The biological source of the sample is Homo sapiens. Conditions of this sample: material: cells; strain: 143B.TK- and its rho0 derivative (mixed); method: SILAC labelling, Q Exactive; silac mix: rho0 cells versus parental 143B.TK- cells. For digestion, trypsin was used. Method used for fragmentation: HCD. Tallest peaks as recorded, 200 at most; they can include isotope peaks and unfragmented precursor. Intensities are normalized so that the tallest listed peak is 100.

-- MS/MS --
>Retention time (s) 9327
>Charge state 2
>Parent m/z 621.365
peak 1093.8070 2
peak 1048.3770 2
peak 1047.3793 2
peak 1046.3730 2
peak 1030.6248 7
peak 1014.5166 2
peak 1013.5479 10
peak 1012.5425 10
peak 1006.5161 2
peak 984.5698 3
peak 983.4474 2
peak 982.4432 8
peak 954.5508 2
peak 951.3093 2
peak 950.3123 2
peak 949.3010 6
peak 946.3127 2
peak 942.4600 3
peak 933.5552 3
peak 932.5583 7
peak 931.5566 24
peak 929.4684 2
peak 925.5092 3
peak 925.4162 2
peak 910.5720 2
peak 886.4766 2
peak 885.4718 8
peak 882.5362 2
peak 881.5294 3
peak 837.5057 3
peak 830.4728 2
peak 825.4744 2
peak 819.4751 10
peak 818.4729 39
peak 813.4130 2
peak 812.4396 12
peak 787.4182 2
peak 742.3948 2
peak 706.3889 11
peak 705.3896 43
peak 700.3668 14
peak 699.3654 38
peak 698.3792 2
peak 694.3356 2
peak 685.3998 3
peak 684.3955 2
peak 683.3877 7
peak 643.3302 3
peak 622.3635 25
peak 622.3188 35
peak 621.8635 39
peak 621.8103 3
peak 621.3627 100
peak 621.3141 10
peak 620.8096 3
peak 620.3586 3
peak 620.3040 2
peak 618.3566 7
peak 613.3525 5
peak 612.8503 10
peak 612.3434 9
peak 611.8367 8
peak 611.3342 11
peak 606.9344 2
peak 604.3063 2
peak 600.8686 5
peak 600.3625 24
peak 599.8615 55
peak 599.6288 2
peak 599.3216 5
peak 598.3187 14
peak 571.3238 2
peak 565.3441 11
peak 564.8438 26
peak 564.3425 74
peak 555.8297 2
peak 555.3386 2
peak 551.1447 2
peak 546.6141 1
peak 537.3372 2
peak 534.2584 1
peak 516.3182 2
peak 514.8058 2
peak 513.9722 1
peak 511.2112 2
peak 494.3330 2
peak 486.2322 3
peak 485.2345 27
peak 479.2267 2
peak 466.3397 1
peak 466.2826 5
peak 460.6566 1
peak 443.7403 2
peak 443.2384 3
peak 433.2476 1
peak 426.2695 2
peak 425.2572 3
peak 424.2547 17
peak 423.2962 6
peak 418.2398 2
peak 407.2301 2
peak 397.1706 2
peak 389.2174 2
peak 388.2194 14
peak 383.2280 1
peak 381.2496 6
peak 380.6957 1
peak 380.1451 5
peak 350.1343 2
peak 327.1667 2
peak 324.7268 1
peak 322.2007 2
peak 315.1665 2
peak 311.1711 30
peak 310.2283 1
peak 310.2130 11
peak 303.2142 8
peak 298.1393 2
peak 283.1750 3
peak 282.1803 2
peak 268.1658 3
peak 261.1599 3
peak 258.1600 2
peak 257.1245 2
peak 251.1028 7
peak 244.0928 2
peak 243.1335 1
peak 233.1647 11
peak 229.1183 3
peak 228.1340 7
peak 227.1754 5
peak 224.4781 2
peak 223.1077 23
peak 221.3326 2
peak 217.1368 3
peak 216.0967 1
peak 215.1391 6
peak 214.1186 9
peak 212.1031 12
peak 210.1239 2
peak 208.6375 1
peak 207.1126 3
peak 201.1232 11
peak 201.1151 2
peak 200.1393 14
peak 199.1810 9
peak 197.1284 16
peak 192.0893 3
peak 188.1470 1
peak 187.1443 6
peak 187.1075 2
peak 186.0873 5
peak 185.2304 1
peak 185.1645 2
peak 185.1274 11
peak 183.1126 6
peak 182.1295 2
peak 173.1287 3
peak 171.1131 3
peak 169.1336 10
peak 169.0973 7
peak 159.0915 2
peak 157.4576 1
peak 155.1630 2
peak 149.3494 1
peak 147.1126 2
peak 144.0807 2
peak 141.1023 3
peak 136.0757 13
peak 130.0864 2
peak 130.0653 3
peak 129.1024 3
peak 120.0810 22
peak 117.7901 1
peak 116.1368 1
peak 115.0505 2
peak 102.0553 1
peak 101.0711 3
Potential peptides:
* [Carbamyl]-APVLLSSLDRK, 99%
Modified residues: carbamylation on the N-terminus | Matched intensity: 43% | Observed mass: 1240.715 Da
Assigned peaks: parent++ = 621.36, y10++ = 564.34, y6 = 705.39, parent++ isotope = 621.86, y7 = 818.47, b3 = 311.17, y10++ isotope = 564.84, parent++ 2nd isotope = 622.36, y8 = 931.56, b4 = 424.25, b2 = 212.10, y10++ 2nd isotope = 565.34, y6 isotope = 706.39, int PVL = 310.21, parent-NH3++ = 612.85, y7 isotope = 819.48, y2 = 303.21, y9 = 1030.62, y5 = 618.36, y8 isotope = 932.56, int PVLL = 423.30, parent-NH3++ isotope = 613.35, y8++ = 466.28, y1-H2O = 129.10, a3 = 283.18, y8 2nd isotope = 933.56, b4 isotope = 425.26, y3 = 418.24, y10-H2O++ = 555.34, y1 = 147.11, b5 = 537.34, b1 = 115.05, y10-NH3++ = 555.83, y1-NH3 = 130.09